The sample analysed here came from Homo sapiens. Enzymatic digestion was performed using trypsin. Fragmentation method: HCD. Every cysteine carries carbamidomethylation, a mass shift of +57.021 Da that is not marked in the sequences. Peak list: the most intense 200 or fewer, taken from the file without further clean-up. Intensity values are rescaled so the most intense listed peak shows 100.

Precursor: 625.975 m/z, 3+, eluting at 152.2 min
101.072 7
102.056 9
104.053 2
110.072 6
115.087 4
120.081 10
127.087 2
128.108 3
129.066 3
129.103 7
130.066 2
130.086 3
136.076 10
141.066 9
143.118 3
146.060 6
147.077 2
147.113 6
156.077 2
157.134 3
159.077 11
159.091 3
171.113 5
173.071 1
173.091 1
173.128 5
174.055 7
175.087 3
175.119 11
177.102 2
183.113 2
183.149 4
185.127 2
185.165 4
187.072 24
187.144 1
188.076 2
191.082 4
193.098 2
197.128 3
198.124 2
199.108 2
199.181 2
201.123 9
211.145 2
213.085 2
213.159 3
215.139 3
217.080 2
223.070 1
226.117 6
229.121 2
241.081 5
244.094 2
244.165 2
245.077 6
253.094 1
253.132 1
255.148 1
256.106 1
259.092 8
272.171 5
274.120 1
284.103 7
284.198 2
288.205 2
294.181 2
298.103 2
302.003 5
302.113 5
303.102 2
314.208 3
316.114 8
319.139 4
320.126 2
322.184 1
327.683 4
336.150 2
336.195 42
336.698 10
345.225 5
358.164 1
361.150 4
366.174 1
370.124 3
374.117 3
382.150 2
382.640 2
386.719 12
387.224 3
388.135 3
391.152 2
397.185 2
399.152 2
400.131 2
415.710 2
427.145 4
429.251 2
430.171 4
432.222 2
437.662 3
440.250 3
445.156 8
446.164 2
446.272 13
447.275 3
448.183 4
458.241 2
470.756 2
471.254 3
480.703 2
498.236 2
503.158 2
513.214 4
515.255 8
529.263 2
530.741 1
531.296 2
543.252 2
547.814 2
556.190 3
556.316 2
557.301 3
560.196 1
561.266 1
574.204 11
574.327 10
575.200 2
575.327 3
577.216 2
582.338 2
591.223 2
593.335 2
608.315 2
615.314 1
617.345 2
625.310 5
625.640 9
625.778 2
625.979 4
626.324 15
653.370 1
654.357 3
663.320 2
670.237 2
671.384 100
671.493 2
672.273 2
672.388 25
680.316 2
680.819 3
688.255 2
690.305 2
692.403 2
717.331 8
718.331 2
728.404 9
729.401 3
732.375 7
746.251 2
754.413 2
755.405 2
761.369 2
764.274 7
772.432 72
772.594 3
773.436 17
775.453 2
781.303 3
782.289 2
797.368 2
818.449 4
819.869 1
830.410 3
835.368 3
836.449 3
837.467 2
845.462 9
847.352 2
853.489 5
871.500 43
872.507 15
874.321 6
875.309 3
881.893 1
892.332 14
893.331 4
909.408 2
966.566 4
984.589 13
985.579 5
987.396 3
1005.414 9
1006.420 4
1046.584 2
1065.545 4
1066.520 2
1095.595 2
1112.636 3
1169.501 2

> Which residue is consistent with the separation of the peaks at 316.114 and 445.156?
The gap equals 129.042 and corresponds to glutamate (E), which has a residue mass of 129.043.

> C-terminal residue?
Arginine, i.e. R.

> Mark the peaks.
  175.119 y1
  288.205 y2
  345.225 y3
  446.272 y4
  574.327 y5
  671.384 y6
  336.195 y6++
  772.432 y7
  386.719 y7++
  871.500 y8
  984.589 y9
  1112.636 y10
  187.072 b2
  316.114 b3
  445.156 b4
  574.204 b5
  764.274 b6
  892.332 b7
  1005.414 b8
  429.251 y4-NH3
  556.316 y5-H2O
  557.301 y5-NH3
  653.370 y6-H2O
  654.357 y6-NH3
  327.683 y6-NH3++
  755.405 y7-NH3
  853.489 y8-H2O
  966.566 y9-H2O
  547.814 y10-H2O++
  298.103 b3-H2O
  427.145 b4-H2O
  556.190 b5-H2O
  874.321 b7-H2O
  875.309 b7-NH3
  159.077 a2
  625.979 parent+++
  143.118 internal GL-CO
  171.113 internal GL
  173.128 internal VT-CO
  183.113 internal VT-H2O
  185.165 internal IV-CO
  198.124 internal PQ-CO
  199.108 internal TP
  201.123 internal VT
  213.159 internal IV
  217.080 internal DE-CO
  226.117 internal PQ
  241.081 internal EE-H2O
  245.077 internal DE
  259.092 internal EE
  302.113 internal EW(+3.99)-H2O
  314.208 internal IVT
  319.139 internal W(+3.99)Q
  320.126 internal EW(+3.99)
  370.124 internal EEE-H2O
  374.117 internal DEE
  388.135 internal EEE
  430.171 internal EW(+3.99)Q-H2O
  432.222 internal W(+3.99)QI
  448.183 internal EW(+3.99)Q
  531.296 internal W(+3.99)QIV
  561.266 internal EW(+3.99)QI
  101.072 immonium Q
  102.056 immonium E
  159.091 immonium W
  188.076 b2 isotope
  336.698 y6++ isotope
  387.224 y7++ isotope
  447.275 y4 isotope
  575.327 y5 isotope
  672.388 y6 isotope
  773.436 y7 isotope
  872.507 y8 isotope
  893.331 b7 isotope
  1006.420 b8 isotope

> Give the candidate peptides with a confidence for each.
ADEEEW(+3.99)QIVTPQTGLR
Match probability: 0.90